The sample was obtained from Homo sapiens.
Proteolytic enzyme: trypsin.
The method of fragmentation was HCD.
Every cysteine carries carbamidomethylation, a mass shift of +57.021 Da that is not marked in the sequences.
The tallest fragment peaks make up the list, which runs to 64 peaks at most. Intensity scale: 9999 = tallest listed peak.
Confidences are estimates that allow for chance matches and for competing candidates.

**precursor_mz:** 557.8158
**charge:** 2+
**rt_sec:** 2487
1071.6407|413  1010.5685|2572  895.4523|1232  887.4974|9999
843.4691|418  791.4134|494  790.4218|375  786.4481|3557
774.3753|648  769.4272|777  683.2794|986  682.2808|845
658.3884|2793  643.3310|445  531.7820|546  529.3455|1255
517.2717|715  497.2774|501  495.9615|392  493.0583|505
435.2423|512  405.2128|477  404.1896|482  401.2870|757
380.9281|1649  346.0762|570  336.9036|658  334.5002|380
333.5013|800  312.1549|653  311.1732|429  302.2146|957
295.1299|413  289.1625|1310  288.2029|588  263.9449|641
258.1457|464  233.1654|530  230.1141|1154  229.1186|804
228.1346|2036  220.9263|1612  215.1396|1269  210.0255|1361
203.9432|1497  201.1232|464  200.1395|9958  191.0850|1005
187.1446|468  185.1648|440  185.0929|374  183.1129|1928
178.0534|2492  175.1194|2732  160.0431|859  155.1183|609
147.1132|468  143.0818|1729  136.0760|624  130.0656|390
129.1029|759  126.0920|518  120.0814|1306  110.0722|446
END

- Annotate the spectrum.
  [(175.1194, "y1"), (187.1446, "internal-LT-28"), (200.1395, "a2"), (215.1396, "internal-LT"), (228.1346, "b2"), (230.1141, "internal-TQ"), (288.2029, "y2"), (311.1732, "b3-18"), (312.1549, "b3-17"), (401.2870, "y3"), (435.2423, "y7-18^2+"), (529.3455, "y4"), (658.3884, "y5"), (769.4272, "y6-17"), (786.4481, "y6"), (887.4974, "y7")]

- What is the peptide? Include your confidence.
  NLTQEQLIR
Estimated probability: 99%